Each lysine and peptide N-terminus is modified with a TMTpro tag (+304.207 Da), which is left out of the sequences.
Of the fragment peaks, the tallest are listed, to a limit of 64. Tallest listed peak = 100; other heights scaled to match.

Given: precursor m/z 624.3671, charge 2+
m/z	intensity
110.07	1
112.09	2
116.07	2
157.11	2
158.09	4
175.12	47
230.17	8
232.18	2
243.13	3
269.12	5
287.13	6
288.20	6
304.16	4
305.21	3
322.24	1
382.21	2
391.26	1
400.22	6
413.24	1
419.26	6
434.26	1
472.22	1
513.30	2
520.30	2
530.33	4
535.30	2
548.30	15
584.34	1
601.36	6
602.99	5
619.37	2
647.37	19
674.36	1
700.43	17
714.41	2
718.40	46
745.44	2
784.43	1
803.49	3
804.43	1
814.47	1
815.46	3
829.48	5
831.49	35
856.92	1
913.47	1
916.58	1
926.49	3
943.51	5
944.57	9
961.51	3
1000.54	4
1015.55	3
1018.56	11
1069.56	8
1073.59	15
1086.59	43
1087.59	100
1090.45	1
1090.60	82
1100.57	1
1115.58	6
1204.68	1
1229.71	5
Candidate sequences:
- NEVALLER (0.99)
Calculated mass: 1246.7206 Da
Precursor error: -0.8 ppm
Matched intensity: 43%
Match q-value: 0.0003
Protein: Cation-dependent mannose-6-phosphate receptor (M6pr, P24668)
Protein positions: 45-52
Organism: Mus musculus
Observed mass: 1246.720 Da
Order not shown by the fragments: none
Interpreted peaks:
112.09  imm(R-NH3)
157.11  y1-H2O
158.09  y1-NH3
175.12  y1
243.13  LE internal
287.13  y2-NH3
304.16  y2
305.21  tag ion
391.26  a1
400.22  y3-NH3
413.24  EVAL internal
419.26  b1
513.30  y4-NH3
520.30  a2
530.33  y4
548.30  b2
584.34  y5-NH3
601.36  y5
619.37  a3
647.37  b3
700.43  y6
718.40  b4
803.49  a5
814.47  b5-NH3
829.48  y7
831.49  b5
916.58  a6
944.57  b6

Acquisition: Sample species: Mus musculus. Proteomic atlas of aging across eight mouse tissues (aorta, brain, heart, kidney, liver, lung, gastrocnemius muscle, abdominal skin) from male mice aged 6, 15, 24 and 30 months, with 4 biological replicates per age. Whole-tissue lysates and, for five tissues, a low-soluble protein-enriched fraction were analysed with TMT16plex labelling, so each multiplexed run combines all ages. The sample: strain: C57BL/6J; genotype: wild type; mixed in run: ages 6, 15, 24 and 30 months. Digestion protease: trypsin. The instrument used was Orbitrap Fusion Lumos.